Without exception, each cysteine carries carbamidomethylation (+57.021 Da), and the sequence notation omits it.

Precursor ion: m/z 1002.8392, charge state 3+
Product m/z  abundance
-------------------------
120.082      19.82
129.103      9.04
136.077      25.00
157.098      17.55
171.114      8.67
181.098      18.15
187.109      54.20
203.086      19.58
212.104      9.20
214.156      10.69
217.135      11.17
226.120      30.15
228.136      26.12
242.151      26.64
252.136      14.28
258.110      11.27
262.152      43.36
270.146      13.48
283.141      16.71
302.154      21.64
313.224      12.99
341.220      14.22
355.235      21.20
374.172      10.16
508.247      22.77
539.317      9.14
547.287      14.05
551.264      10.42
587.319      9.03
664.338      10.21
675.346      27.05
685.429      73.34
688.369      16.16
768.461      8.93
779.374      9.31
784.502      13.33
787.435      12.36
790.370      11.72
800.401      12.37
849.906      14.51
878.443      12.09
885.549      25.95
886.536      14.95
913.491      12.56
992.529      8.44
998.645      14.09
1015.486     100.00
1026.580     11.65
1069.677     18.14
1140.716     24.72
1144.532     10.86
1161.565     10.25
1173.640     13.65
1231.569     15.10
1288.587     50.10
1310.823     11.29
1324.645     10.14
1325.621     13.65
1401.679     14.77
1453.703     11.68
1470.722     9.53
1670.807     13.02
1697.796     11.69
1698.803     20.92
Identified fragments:
mz,ion
262.152,y2 +SR
547.287,y5 +GLD
675.346,y6 +Q
790.370,y7 +D
1015.486,y9 +PQ
508.247,y9^2+
1144.532,y10 +E
1231.569,y11 +S
1288.587,y12 +G
1401.679,y13 +I
1670.807,y16 +PTA
203.086,b2 +AM
302.154,b3 +V
800.401,b8
913.491,b9 +I
1026.580,b10 +L
1173.640,b11 +F
242.151,internal-AIG
252.136,internal-PTA-18
258.110,internal-GAE
270.146,internal-PTA
341.220,internal-VLQ
120.082,immonium F
136.077,immonium Y
Top hit: AMVLQGAEILFYPTAIGSEPQDQGLDSR (confident, 99%)
Modified residues: none | Mass error: +5.1 ppm | Intensity explained: 45% | Measured neutral mass: 3005.496 Da | Residues the ladder does not order: A1-M2, L4-E8, P13-A15, P20-Q21, G24-D26, S27-R28

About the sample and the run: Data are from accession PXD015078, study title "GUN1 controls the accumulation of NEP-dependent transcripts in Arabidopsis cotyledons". The origin of the sample is Arabidopsis thaliana. Sample details: strain: Col-0; genotype: wild type; material: seedlings (cotyledons); treatment: lincomycin; time: 6 days after sowing; extract: soluble protein fraction. The protease used was trypsin. For these measurements the instrument was Q Exactive.